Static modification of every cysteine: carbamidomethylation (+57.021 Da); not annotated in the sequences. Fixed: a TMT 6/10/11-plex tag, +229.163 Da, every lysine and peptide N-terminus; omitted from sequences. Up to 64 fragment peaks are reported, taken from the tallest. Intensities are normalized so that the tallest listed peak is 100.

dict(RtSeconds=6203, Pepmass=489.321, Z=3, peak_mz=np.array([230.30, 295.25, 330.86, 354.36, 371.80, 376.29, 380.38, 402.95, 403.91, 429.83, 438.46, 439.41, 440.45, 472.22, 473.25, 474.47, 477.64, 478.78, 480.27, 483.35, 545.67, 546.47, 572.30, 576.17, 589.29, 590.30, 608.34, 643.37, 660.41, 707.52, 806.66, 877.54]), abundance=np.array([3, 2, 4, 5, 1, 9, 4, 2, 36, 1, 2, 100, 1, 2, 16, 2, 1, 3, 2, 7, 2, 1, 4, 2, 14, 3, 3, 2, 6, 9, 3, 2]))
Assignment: APPLVVAVNK 0.99
Elemental formula: C63[13C]8H122N14[15N]2O16
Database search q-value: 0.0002
Neutral mass: 1464.941 Da
Residues the ladder does not order: A1-L4, V8-N9
Annotated peaks: 330.86 y4 2+; 354.36 b5 2+; 376.29 y1; 403.91 b6 2+; 439.41 b7 2+; 472.22 y2-H2O; 473.25 y2-NH3; 483.35 precursor-H2O 3+; 572.30 y3-NH3; 589.29 y3; 608.34 b4; 660.41 y4; 707.52 b5; 806.66 b6; 877.54 b7

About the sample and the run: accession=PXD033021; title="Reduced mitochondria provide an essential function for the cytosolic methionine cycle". Sampled organism(s): Paratrimastix pyriformis. Sample details: material: cells; tmt channels: differential centrifugation subcellular fractions (LOPIT). Cleavage enzyme: trypsin. Instrument: Orbitrap Fusion (fragmentation by CID). The fragment scans are low resolution (about ±0.5 m/z).